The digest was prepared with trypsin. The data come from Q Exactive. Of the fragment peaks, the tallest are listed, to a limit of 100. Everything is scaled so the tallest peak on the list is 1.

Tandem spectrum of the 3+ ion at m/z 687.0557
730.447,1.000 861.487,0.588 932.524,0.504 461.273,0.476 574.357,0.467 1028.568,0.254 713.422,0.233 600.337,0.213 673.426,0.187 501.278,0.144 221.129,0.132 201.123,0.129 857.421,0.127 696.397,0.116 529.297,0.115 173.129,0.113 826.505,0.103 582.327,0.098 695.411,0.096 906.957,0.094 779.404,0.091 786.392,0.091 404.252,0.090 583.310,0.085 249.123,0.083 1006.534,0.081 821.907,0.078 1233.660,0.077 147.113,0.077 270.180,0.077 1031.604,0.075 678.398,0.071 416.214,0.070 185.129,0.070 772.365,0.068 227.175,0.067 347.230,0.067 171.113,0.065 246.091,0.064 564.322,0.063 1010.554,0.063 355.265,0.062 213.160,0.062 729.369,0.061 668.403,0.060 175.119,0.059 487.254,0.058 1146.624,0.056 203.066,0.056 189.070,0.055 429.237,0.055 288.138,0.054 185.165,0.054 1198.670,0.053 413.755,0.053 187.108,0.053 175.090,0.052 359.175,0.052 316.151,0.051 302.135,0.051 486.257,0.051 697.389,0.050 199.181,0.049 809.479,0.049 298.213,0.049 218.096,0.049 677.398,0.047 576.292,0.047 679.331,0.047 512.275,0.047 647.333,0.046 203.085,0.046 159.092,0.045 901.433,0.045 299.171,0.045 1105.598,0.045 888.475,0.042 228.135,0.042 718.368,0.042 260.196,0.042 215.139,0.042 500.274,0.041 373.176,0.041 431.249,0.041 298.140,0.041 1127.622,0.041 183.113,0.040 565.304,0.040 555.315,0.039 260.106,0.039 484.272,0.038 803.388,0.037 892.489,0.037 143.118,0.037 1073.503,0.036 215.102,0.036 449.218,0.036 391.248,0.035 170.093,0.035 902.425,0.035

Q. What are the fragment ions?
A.
  147.113 y1
  260.196 y2
  347.230 y3
  404.252 y4
  461.273 y5
  574.357 y6
  673.426 y7
  730.447 y8
  861.487 y9
  431.249 y9^2+
  932.524 y10
  1031.604 y11
  1146.624 y12
  1233.660 y13
  201.123 b2
  416.214 b4
  529.297 b5
  600.337 b6
  713.422 b7
  826.505 b8
  1028.568 b10
  1127.622 b11
  1198.670 b12
  565.304 y12-NH3^2+
  183.113 b2-H2O
  512.275 b5-NH3
  582.327 b6-H2O
  583.310 b6-NH3
  695.411 b7-H2O
  696.397 b7-NH3
  809.479 b8-NH3
  1010.554 b10-H2O
  173.129 a2
  143.118 internal VA-CO
  171.113 internal VA
  175.090 internal AM-CO
  185.129 internal LA
  185.165 internal VL-CO
  187.108 internal DV-CO
  189.070 internal MG
  199.181 internal LL-CO
  203.066 internal SD
  203.085 internal AM
  213.160 internal VL
  215.102 internal DV
  227.175 internal LL
  228.135 internal NL
  260.106 internal AMG
  270.180 internal GVL
  288.138 internal MGV
  298.140 internal LSD-H2O
  298.213 internal LAL
  299.171 internal NLA
  302.135 internal SDV
  316.151 internal LSD
  359.175 internal VAMG
  373.176 internal SDVA
  429.237 internal LLSD
  697.389 b7-NH3 M+1

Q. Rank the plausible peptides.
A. LSTNLALLSDVAMGVLGGSLK (0.99)

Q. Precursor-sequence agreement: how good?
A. The calculated value is m/z 687.0538, and the resulting error is +2.8 ppm.

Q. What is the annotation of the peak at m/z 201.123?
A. m/z 201.123 is b2: the first 2 residues (LS), charge 1+.

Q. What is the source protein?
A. Acyl-coenzyme A dehydrogenase (GPY51_14025, A0A6L9JM91), residues 582 to 602.